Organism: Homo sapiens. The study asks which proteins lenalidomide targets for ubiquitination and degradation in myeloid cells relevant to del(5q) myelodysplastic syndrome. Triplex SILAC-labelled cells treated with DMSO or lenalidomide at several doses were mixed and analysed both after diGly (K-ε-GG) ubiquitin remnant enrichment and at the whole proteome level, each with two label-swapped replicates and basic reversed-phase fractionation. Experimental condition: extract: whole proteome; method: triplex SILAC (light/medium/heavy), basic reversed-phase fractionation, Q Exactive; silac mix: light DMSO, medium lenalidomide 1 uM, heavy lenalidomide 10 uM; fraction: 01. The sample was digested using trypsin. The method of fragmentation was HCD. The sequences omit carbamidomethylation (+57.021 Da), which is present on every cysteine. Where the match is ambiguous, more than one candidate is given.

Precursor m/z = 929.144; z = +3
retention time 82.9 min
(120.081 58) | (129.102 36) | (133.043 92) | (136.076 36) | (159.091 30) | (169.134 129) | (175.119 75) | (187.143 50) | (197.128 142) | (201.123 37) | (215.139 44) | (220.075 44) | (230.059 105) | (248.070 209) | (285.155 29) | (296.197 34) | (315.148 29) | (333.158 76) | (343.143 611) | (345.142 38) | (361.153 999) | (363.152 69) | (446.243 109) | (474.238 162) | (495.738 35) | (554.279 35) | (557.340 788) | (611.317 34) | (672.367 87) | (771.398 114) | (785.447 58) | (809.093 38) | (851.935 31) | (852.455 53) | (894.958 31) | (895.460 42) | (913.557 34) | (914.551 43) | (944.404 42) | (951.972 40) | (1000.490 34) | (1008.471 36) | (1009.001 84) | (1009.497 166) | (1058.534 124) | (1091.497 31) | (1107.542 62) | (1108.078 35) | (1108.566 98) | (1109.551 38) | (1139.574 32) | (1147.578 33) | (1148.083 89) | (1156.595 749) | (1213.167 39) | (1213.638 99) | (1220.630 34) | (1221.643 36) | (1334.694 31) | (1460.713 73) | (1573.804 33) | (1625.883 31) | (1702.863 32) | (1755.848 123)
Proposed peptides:
1) CSLLPVVNNSGAICNSWKLDPATLR (confident, 99%)
Calculated mass: 2784.4051 Da; Cleavages seen: 13 of 24; Observed mass: 2784.410 Da
Labelled peaks: 133.043 a_1 | 159.091 Imm-W | 169.134 internal-PV-CO | 175.119 y_1 | 187.143 internal-TL-CO | 197.128 internal-PV | 201.123 internal-SL | 215.139 internal-TL | 220.075 a_2 | 230.059 b_2-H2O | 248.070 b_2 | 296.197 internal-PVV | 333.158 a_3 | 343.143 b_3-H2O | 361.153 b_3 | 446.243 a_4 | 474.238 b_4 | 557.340 y_5 | 611.317 internal-PVVNNS | 672.367 y_6 | 785.447 y_7 | 809.093 y_22³⁺ | 894.958 y_16²⁺ | 895.460 y_16²⁺+i | 951.972 y_17²⁺ | 1000.490 y_18-NH3²⁺ | 1009.001 y_18²⁺ | 1009.497 y_18²⁺+i | 1058.534 y_19²⁺ | 1108.078 y_20²⁺ | 1147.578 y_21-H2O²⁺ | 1148.083 y_21-NH3²⁺ | 1156.595 y_21²⁺ | 1573.804 y_13